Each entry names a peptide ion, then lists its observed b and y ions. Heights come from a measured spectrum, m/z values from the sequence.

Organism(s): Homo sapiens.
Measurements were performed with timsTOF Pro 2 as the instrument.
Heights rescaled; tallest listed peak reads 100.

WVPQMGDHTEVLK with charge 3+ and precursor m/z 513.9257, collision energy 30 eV
260.197	11 y2+,
449.735	100 y8++,
515.255	23 y9++,
589.356	57 y5+,
627.811	88 y11++,
726.414	24 y6+,
841.441	27 y7+,
898.463	46 y8+,
1029.503	51 y9+,
1157.562	48 y10+

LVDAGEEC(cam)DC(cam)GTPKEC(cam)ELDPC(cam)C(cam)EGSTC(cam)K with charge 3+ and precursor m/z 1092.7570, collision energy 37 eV
399.224	71 b4+,
549.704	100 y9++,
714.330	54 b7+,
1089.935	71 b19++,
1098.401	75 y9+,
1213.428	16 y10+,
1307.488	56 b12+,
1326.512	17 y11+,
1346.492	17 y22++,
1363.013	90 b23++

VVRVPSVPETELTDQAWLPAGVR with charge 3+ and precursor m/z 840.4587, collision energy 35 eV
355.245	26 b3+,
402.246	24 y4+,
454.314	12 b4+,
482.285	44 b9++,
499.283	28 y9++,
499.299	100 y5+,
532.809	18 b10++,
556.796	6 y10++,
597.330	30 b11++,
612.383	54 y6+,
638.398	23 b6+,
653.872	16 b12++,
704.396	50 b13++,
737.467	43 b7+,
761.909	38 b14++,
798.462	34 y7+,
825.938	45 b15++,
861.457	6 b16++,
869.499	39 y8+,
891.955	42 y16++,
954.497	25 b17++,
997.558	16 y9+,
1011.039	9 b18++,
1033.531	29 y19++,
1064.610	25 b10+,
1095.084	33 b20++,
1112.585	6 y10+,
1123.594	14 b21++,
1193.652	24 b11+,
1213.632	34 y11+,
1306.737	14 b12+,
1326.716	6 y12+,
1407.784	15 b13+

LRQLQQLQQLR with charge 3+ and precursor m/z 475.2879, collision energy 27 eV
270.192	38 b2+,
288.203	14 y2+,
320.200	82 b5++,
384.230	49 b6++,
398.251	46 b3+,
416.262	55 y3+,
511.335	41 b4+,
544.320	97 y4+,
639.394	68 b5+,
655.886	100 y10++,
657.404	92 y5+,
767.452	53 b6+,
785.463	14 y6+,
880.536	24 b7+,
913.521	97 y7+